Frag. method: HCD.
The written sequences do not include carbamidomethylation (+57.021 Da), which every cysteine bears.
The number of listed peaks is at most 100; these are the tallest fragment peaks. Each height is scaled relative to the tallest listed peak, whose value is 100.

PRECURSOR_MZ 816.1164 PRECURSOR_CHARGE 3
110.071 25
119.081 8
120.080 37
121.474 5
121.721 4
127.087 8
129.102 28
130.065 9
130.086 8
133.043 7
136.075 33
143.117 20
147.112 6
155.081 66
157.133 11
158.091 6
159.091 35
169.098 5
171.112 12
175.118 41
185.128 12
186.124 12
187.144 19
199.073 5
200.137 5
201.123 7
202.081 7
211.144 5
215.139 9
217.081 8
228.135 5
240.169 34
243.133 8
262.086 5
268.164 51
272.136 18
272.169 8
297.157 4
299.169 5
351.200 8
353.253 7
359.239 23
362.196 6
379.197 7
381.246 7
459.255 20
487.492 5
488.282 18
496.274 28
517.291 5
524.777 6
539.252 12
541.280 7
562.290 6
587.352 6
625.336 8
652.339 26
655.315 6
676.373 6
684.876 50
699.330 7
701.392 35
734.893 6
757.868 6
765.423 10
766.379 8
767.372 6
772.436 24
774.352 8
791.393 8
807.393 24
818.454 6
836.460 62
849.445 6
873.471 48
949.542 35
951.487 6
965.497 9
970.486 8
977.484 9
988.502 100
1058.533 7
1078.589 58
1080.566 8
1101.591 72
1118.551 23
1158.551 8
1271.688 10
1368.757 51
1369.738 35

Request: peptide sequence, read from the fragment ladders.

A neutral mass of 2445.327 Da follows from the precursor at m/z 816.1164 with charge 3+.

Series: y; read from: C-terminus; start: water plus a proton (19.018):
y1 175.118: +156.100 = R
y3 359.239: +184.121 = a gap, perhaps A + L/I
y4 488.282: +129.043 = E
y5 587.352: +99.070 = V
y6 701.392: +114.040 = N
y7 772.436: +71.044 = A
y8 873.471: +101.035 = T
y9 988.502: +115.031 = D
y10 1101.591: +113.089 = L/I
y12 1271.688: +170.097 = a gap, perhaps A + V, or G + L/I
y13 1368.757: +97.069 = P
From the final y ion to the full peptide (MH+): 1077.58 = a stretch that the mass alone does not identify

b ladder (N-terminus first), start = proton (1.007):
b2 201.123: +200.116 = a gap, perhaps L/I + S, or T + V
b? 539.252: +338.129 = a stretch that the mass alone does not identify
b? 652.339: +113.087 = L/I
b? 765.423: +113.084 = L/I
b? 836.460: +71.037 = A
b? 949.542: +113.082 = L/I
b? 1078.589: +129.047 = E

Reading, N- to C-terminus: {200.116}{338.129}LLALEP{170.097}LDTANVE{184.121}R (unresolved stretches are given as masses). Leu and Ile weigh the same, so both are written L.

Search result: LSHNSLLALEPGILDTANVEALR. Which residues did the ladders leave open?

LS accounts for the 200.116 gap (calc. 200.116).
HNS accounts for the 338.129 gap (calc. 338.134).
GI accounts for the 170.097 gap (calc. 170.106).
AL accounts for the 184.121 gap (calc. 184.121).
Its calculated mass is 2445.323 Da, and the precursor gives 2445.327.

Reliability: 0.99
Fragment assignments: 110.071 = imm(H); 127.087 = int. PG-CO; 143.117 = int. GI-CO; 155.081 = int. PG; 157.133 = int. LA-CO; 158.091 = y1-NH3; 171.112 = int. GI; 175.118 = y1; 185.128 = int. LA; 201.123 = b2; 202.081 = int. NS; 215.139 = int. LE-CO; 217.081 = int. DT; 243.133 = int. LE; 268.164 = int. PGI; 351.200 = y6²⁺; 359.239 = y3; 381.246 = int. PGIL; 488.282 = y4; 496.274 = int. PGILD; 539.252 = b5; 587.352 = y5; 652.339 = b6; 676.373 = y13-NH3²⁺; 684.876 = y13²⁺; 701.392 = y6; 765.423 = b7; 772.436 = y7; 818.454 = b8-H2O; 836.460 = b8; 873.471 = y8; 949.542 = b9; 970.486 = y9-H2O; 988.502 = y9; 1078.589 = b10; 1101.591 = y10; 1271.688 = y12; 1368.757 = y13